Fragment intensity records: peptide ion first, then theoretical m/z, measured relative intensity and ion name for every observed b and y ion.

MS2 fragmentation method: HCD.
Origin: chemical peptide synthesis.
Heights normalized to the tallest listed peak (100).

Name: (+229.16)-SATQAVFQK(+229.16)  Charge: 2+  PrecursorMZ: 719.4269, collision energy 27
317.202	42	b1
376.276	84	y1
388.239	38	b2
489.287	47	b3
504.334	46	y2
617.346	44	b4
651.403	100	y3
688.383	91	b5
750.471	51	y4
787.451	76	b6
821.508	52	y5
934.520	34	b7
949.567	27	y6
1050.615	22	y7
1062.578	38	b8
1121.652	22	y8

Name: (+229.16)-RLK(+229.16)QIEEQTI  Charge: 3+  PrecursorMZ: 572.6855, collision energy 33
132.102	30	y1
193.639	3	b1^2
233.150	43	y2
386.271	1	b1
428.810	4	b3^2
492.840	8	b4^2
549.382	9	b5^2
613.903	23	b6^2
678.424	51	b7^2
742.453	100	b8^2
792.977	36	b9^2

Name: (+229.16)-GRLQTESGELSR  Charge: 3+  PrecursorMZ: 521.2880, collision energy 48
175.119	100	y1
222.150	25	b2^2
262.151	22	y2
278.692	2	b3^2
287.192	11	b1
342.721	6	b4^2
375.235	39	y3
393.245	3	b5^2
443.293	3	b2
457.766	17	b6^2
501.283	15	b7^2
504.278	8	y4
529.793	37	b8^2
556.377	33	b3
561.299	27	y5
594.315	41	b9^2
648.331	47	y6
650.857	2	b10^2
694.373	3	b11^2
777.374	19	y7
878.421	15	y8
1006.480	7	y9
1058.579	4	b8
1119.564	4	y10
1187.622	3	b9